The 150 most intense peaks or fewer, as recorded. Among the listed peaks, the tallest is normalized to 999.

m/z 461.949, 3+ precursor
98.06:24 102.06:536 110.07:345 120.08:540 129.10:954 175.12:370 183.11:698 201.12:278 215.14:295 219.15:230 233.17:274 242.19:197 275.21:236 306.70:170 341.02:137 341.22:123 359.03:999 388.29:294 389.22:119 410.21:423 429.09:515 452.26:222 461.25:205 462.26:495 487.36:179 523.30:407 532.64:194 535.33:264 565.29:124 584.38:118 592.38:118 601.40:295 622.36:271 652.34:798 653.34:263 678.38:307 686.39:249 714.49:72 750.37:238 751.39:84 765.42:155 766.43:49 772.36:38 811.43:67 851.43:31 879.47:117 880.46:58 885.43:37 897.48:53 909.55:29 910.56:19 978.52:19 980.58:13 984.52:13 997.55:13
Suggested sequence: EAARLEINVLKK
Posterior probability: 0.99
Alternative assignments: none close
Modified residues: none
Calculated monoisotopic mass: 1382.8245 Da
Matched intensity: 38%
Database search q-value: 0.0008
Protein match: Dual specificity protein kinase CLK3 (Clk3, O35492)
Protein positions: 196-207
Protein's organism: Mus musculus
Measured neutral mass: 1382.825 Da
Residues whose order the peaks leave open: E1-A2, A3-E6
Identified fragments:
129.10  y1-H2O+
652.34  b6-H2O+
102.06  a1+
410.21  b4-H2O+
523.30  b5-H2O+
601.40  y5+
388.29  y3+
653.34  b6-H2O+ iso1
275.21  y2+
487.36  y4+
765.42  b7-H2O+
584.38  y5-NH3+
592.38  y10++
879.47  b8-H2O+
714.49  y6+
880.46  b8-H2O+ iso1
897.48  b8+
766.43  b7-H2O+ iso1

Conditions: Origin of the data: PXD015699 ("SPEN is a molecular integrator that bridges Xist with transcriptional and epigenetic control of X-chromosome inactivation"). Species sampled: Mus musculus. Recorded for this sample: material: nuclear extract; extract: GFP-trap immunoprecipitate. The proteins were cleaved with trypsin. Run on Q Exactive HF-X, fragmented with HCD.